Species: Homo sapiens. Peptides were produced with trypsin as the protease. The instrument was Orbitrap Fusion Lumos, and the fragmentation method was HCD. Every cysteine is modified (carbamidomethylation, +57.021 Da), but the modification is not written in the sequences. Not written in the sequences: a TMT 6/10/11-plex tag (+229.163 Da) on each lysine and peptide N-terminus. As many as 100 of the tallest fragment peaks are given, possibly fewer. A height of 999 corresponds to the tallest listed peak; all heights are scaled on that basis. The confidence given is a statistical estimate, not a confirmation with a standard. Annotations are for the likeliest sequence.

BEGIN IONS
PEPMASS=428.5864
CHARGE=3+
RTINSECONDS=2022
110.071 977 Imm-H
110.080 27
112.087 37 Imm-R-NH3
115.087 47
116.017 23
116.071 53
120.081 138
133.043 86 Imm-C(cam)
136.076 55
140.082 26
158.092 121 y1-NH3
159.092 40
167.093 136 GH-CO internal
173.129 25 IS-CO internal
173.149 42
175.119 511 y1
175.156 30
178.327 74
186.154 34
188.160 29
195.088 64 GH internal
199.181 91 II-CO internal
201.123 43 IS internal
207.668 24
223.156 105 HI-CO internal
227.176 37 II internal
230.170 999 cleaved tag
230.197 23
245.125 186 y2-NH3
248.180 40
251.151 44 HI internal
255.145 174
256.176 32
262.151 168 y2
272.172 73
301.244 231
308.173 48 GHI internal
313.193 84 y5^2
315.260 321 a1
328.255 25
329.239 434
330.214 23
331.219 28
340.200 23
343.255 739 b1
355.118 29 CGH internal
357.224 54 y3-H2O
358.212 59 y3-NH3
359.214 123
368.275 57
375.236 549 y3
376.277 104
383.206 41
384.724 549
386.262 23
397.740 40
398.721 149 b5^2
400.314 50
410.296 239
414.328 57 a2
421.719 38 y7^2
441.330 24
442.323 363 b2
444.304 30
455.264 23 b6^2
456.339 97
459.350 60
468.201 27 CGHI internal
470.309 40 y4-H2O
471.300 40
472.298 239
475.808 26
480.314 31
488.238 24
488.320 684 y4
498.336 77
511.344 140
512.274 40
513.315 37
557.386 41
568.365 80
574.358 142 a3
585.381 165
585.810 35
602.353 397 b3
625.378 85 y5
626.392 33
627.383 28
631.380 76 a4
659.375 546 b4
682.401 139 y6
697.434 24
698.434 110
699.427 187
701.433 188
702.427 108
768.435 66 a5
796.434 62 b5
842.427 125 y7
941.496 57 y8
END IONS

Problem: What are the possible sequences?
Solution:
1. LVCGHIISR 99%

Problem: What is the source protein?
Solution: E3 ubiquitin-protein transferase RMND5A (RMND5A, Q9H871), residues 352 to 360.

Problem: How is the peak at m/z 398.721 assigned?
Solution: The ion b5^2 gives the peak at m/z 398.721; it corresponds to the first 5 residues (LVCGH), charge 2+.

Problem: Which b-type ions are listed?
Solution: b1, b2, b3, b4, b5 and b6.

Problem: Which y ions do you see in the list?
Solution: y1, y2, y3, y4, y5, y6, y7 and y8.